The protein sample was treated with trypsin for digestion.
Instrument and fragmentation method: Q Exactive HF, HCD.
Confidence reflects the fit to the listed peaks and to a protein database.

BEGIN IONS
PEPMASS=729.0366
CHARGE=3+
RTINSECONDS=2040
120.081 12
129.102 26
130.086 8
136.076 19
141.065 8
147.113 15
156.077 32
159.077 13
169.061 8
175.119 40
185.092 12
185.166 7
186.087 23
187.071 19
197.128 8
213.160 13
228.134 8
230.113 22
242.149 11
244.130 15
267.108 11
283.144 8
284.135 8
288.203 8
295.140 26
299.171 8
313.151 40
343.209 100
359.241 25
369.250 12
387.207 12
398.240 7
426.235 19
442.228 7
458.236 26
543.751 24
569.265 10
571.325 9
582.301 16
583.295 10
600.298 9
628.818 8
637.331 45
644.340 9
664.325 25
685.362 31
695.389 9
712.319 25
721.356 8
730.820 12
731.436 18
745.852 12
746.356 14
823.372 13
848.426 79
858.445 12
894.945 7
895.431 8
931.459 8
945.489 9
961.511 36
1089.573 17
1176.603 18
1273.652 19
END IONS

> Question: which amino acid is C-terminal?
Histidine, H.

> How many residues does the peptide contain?
A total of 19 residues.

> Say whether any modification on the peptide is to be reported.
No, nothing to report.

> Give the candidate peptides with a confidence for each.
1. DAEPRPPHGELQYLGQIQH (very high)

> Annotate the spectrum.
156.08 y1
284.14 y2
582.30 y5
695.39 y6
858.45 y7
187.07 b2
569.27 b5
543.75 b10++
600.30 b11++
664.33 b12++
745.85 b13++
894.95 b16++
267.11 y2-NH3
283.14 y5-NH3++
169.06 b2-H2O
746.36 b7-NH3
159.08 a2
299.17 internal LGQ
136.08 immonium Y

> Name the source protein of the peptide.
Thymidylate synthase (TYMS, P04818), residues 21 to 39.